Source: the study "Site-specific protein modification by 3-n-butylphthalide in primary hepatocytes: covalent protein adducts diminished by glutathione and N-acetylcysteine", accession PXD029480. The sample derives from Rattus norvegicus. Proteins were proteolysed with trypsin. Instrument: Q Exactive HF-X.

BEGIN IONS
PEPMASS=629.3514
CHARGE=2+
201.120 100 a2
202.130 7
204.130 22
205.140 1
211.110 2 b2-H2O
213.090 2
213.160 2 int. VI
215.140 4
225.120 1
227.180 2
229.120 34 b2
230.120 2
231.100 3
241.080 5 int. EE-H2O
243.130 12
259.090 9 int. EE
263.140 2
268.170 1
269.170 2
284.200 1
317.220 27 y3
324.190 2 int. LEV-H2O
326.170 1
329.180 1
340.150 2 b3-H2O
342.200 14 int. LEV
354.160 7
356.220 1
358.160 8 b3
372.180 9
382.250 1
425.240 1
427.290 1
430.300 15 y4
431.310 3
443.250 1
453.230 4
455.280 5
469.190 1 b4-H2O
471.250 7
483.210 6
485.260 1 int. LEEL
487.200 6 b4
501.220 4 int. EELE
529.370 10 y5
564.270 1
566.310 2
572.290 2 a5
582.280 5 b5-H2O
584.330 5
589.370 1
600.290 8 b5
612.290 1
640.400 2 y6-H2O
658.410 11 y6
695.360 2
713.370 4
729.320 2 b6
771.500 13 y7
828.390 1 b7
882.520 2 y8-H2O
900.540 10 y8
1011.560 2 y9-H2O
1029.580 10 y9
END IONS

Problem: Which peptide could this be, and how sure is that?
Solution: DLEELEVILGK
Confidence: confident, 99%